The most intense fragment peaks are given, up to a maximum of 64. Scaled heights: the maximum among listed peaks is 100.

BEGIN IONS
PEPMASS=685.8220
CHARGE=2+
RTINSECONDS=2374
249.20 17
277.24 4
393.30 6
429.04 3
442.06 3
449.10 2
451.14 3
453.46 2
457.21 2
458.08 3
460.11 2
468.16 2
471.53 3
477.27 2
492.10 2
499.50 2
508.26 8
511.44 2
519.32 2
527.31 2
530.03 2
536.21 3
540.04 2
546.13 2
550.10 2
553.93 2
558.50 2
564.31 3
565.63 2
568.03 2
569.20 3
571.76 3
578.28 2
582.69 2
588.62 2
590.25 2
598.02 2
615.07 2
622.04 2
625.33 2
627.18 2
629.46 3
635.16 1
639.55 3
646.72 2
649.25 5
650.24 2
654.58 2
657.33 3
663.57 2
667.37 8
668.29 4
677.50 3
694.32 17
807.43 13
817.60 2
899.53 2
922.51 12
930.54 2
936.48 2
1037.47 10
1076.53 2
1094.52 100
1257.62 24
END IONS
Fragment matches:
* 249.20 = a2+
* 277.24 = b2+
* 393.30 = y3+
* 508.26 = y4+
* 536.21 = a5+
* 564.31 = b5+
* 629.46 = y10++
* 694.32 = y5+
* 807.43 = y6+
* 922.51 = y7+
* 1037.47 = y8+
* 1094.52 = y9+
* 1257.62 = y10+
Peptide call: LYGDDLWDAFR (confidence 99%)
Modified residues: none
Calculated mass: 1369.6303 Da
Precursor error: -0.6 ppm
Intensity explained: 66%
Observed mass: 1369.629 Da

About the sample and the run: The study cultivates the Antarctic nanohaloarchaeon Candidatus Nanohaloarchaeum antarcticus and shows it depends on the haloarchaeal host Halorubrum lacusprofundi. Proteomics of an enrichment co-culture rich in the nanohaloarchaeon assessed its metabolic pathways and the very large SPEARE protein. Protein from one culture was separated by gel electrophoresis into molecular-weight slices, and each slice was analysed. The sample: run type: fraction series; organism: Candidatus Nanohaloarchaeum antarcticus with Halorubrum lacusprofundi (enrichment co-culture); material: cells (whole cell protein extract); extract: SDS-PAGE gel slice, in-gel trypsin digest; fraction: gel slice 95-175 kDa. The proteins were cleaved with trypsin. Acquisition instrument: Orbitrap Fusion Lumos. Fragments were measured at unit resolution, so match them within 0.5 m/z.